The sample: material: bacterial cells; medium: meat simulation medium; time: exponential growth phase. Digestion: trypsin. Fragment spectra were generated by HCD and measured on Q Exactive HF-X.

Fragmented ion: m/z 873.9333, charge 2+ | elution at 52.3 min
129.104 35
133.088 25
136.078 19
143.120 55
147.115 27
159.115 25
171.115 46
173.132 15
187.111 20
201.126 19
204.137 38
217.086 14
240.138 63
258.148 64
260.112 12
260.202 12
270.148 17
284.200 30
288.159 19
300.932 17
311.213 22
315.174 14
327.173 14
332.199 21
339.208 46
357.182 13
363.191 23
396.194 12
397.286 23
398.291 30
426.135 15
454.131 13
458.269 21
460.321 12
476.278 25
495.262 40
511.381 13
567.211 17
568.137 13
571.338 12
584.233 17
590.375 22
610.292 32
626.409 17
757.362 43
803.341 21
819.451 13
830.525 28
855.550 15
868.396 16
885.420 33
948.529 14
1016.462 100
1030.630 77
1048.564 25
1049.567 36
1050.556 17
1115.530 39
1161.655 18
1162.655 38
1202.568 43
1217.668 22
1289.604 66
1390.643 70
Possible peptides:
1. GISVTSSVMQFDYQGK (prob. 99%)
Mods: none; Molecular formula: C76H119N19O26S; Precursor mass error: +12.9 ppm; Backbone bonds with an ion: 14 of 15; Source protein: Peptide chain release factor 3 (prfC, A0AAW9K0V8); Protein's organism: Carnobacterium maltaromaticum
Identified fragments: y1-H2O 129.104; imm(Y) 136.078; a2 143.120; y1 147.115; b2 171.115; internal-IS-CO 173.132; y2-NH3 187.111; internal-IS 201.126; y2 204.137; b3-H2O 240.138; b3 258.148; internal-MQ 260.112; internal-SVT-H2O 270.148; internal-SVT 288.159; y3-NH3 315.174; y3 332.199; b4-H2O 339.208; b5 458.269; y4 495.262; y5 610.292; y6 757.362; y7-NH3 868.396; y7 885.420; y8 1016.462; y9 1115.530; y10 1202.568; y11 1289.604; y12 1390.643